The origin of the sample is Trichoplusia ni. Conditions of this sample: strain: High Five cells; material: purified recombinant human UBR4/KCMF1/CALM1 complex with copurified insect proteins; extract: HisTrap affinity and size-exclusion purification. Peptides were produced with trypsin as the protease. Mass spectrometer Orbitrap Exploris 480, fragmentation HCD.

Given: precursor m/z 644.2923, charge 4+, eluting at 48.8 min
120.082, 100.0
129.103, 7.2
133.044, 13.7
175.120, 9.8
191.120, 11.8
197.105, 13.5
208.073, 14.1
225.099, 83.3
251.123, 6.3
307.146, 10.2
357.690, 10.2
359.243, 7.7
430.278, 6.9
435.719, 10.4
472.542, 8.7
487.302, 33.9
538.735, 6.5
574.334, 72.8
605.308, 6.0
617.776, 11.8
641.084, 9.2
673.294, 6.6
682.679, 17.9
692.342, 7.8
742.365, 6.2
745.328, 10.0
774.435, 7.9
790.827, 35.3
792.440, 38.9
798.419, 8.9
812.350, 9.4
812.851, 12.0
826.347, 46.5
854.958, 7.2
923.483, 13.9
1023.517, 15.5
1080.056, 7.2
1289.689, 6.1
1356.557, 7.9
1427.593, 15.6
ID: SHPADALHSC[Carbamidomethyl]WTC[Carbamidomethyl]GAMFASGAALR
ID confidence: 90%
PTMs: carbamidomethylation on C10 and carbamidomethylation on C13; Theoretical neutral mass: 2573.1362 Da; Precursor error: +1.5 ppm; Intensity explained: 70%; Bonds covered: 11 of 23; Source protein: GDNF-inducible zinc finger protein 1-like (LOC113495557, A0A7E5VP96); Observed mass: 2573.140 Da; Order not fixed by the main ion series: S1-H2, P3-L7, H8-C10, W11-G14, F17-A18, A22-L23
Matched peaks:
120.08  F immonium
133.04  C(cam) immonium
175.12  y(1)
197.11  a(2)
225.10  b(2)
359.24  y(3)
430.28  y(4)
487.30  y(5)
538.74  b(10)++
574.33  y(6)
605.31  internal PADALH
673.29  b(12)-H2O++
692.34  b(7)
774.44  y(8)-H2O
790.83  b(14)++
792.44  y(8)
826.35  b(15)++
923.48  y(9)